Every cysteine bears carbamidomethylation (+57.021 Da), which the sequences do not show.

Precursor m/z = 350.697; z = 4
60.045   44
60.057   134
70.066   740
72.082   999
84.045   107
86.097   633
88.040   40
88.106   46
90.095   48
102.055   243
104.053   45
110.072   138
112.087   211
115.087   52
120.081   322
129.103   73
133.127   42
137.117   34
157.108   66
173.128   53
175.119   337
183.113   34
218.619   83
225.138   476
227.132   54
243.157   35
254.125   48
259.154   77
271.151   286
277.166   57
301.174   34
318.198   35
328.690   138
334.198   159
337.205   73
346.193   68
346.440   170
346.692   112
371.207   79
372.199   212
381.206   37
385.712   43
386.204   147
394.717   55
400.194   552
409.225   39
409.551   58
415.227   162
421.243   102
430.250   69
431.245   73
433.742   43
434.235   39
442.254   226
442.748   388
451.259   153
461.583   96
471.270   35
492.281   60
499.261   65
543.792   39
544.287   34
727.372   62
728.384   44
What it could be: {"RNEVLDRWRR": "99%"}
Chemical formula: C59H98N24O16
Calculated monoisotopic mass: 1398.7593 Da
Explained intensity: 70%
Backbone bonds with an ion: 8 of 9
Organism: Homo sapiens
Order not shown by the fragments: W8-R9
Peak annotations: imm. V at 72.082 | imm. L/I at 86.097 | b_3+ at 400.194 | y_4+++ at 225.138 | y_6-NH3++ at 442.748 | y_1+ at 175.119 | b_2+ at 271.151 | imm. E at 102.055 | y_6-H2O++ at 442.254 | a_3+ at 372.199 | imm. R-NH3 at 112.087 | precursor-NH3++++ at 346.440 | y_9+++ at 415.227 | y_7+++ at 334.198 | y_6++ at 451.259 | y_5-NH3++ at 386.204 | y_4-NH3++ at 328.690 | precursor-NH3++++ isotope at 346.692 | imm. E-H2O at 84.045 | y_3++ at 259.154 | y_4++ at 337.205 | precursor-H2O++++ at 346.193 | y_1-H2O+ at 157.108 | b_4+ at 499.261 | b_6+ at 727.372 | y_7-NH3++ at 492.281 | y_5++ at 394.717 | b_2-NH3+ at 254.125 | y_5-H2O++ at 385.712 | imm. D at 88.040 | b_9+++ at 409.225 | a_2+ at 243.157 | a_4+ at 471.270 | y_6+++ at 301.174

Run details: Sample from Homo sapiens. Sample conditions: strain: U2OS; material: cells; method: SILAC labelling, Q Exactive. Digest: trypsin. Frag. method: HCD.